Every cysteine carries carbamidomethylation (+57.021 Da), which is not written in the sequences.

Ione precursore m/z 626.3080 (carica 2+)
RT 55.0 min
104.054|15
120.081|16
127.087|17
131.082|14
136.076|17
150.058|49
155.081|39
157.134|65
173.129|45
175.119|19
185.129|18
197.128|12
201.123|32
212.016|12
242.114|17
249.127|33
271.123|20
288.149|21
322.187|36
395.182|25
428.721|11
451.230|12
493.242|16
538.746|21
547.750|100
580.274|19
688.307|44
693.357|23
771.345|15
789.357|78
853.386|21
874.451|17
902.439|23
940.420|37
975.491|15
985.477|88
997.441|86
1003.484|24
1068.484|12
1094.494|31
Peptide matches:
1. MRPSTDTITVM (confidence 99%)
Chemical formula: C51H90N14O18S2 | Precursor mass error: +1.2 ppm | Share of listed intensity explained: 40% | Cleavages seen: 6 of 10 | Neutral mass: 1250.601 Da
Annotation:
ion	m/z
M immonium	104.05
y1	150.06
y2	249.13
b2-NH3	271.12
b2	288.15
b7^2+	395.18
b9-H2O^2+	493.24
b6	688.31
b7-H2O	771.35
b7	789.36
a8	874.45
b8	902.44
a9	975.49
b9-H2O	985.48
b9	1003.48

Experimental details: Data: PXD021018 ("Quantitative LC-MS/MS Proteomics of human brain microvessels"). The sample analysed here came from Homo sapiens. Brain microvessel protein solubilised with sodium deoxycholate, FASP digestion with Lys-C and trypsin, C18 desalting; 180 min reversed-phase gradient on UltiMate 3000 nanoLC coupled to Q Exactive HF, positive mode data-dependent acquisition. The sample: material: brain microvessels; extract: tryptic peptides (FASP). The protein sample was treated with trypsin for digestion. The instrument in this experiment was Q Exactive HF; ions were fragmented by HCD.